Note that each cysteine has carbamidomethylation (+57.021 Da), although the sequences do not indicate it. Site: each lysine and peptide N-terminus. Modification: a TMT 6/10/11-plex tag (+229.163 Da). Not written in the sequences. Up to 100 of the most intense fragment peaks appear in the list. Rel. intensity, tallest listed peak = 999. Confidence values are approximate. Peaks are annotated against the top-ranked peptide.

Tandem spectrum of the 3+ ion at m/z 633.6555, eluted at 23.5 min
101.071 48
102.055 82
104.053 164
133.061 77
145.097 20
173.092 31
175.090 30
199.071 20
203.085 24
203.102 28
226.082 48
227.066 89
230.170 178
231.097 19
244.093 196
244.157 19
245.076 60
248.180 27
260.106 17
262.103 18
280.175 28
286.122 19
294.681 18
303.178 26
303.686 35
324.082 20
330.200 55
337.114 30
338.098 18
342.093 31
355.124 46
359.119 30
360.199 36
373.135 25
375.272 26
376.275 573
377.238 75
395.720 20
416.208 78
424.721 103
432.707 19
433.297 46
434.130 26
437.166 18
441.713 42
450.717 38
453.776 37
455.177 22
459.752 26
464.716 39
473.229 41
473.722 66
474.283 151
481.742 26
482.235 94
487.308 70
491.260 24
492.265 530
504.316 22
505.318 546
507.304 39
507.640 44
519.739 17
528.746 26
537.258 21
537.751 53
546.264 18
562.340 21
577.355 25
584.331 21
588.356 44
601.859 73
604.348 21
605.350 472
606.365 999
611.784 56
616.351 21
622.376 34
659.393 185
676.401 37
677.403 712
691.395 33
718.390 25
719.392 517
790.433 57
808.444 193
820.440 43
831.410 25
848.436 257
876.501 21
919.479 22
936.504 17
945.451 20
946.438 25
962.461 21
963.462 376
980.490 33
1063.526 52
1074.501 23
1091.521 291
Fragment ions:
| m/z | ion |
|---|---|
| 376.275 | y1 |
| 505.318 | y2 |
| 606.365 | y3 |
| 303.686 | y3²⁺ |
| 677.403 | y4 |
| 808.444 | y5 |
| 936.504 | y6 |
| 377.238 | b1 |
| 492.265 | b2 |
| 605.350 | b3 |
| 719.392 | b4 |
| 848.436 | b5 |
| 963.462 | b6 |
| 1091.521 | b7 |
| 487.308 | y2-H2O |
| 244.157 | y2-H2O²⁺ |
| 588.356 | y3-H2O |
| 294.681 | y3-H2O²⁺ |
| 659.393 | y4-H2O |
| 330.200 | y4-H2O²⁺ |
| 790.433 | y5-H2O |
| 395.720 | y5-H2O²⁺ |
| 919.479 | y6-NH3 |
| 459.752 | y6-H2O²⁺ |
| 831.410 | b5-NH3 |
| 945.451 | b6-H2O |
| 946.438 | b6-NH3 |
| 1074.501 | b7-NH3 |
| 577.355 | a3 |
| 691.395 | a4 |
| 820.440 | a5 |
| 1063.526 | a7 |
| 145.097 | AT-CO internal |
| 173.092 | AT internal |
| 175.090 | MA-CO internal |
| 203.085 | MA internal |
| 203.102 | TE-CO internal |
| 226.082 | NE-H2O internal |
| 227.066 | ED-H2O internal |
| 231.097 | TE internal |
| 244.093 | NE internal |
| 245.076 | ED internal |
| 260.106 | QM internal |
| 355.124 | EDQ-H2O internal |
| 359.119 | NED internal |
| 373.135 | EDQ internal |
| 101.071 | Q immonium |
| 102.055 | E immonium |
| 104.053 | M immonium |
| 230.170 | whole tag |
Putative peptide: FDLNEDQMATEK
Assignment confidence: confident
Other contenders: none
Modifications: only the fixed ones
Elemental formula: C76[13C]8H133N17[15N]2O28S
Precursor mass error: -2.7 ppm
Intensity explained: 80%
Source protein: Transaldolase (CTHT_0013420, G0S1F6)
Protein's organism: Chaetomium thermophilum
Residues the ladder does not order: none

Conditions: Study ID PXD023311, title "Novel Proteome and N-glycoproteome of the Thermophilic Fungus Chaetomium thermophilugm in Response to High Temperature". Origin (species): Thermochaetoides thermophila. The proteins were cleaved with trypsin. The measurements used Q Exactive Plus as the mass spectrometer and HCD for fragmentation.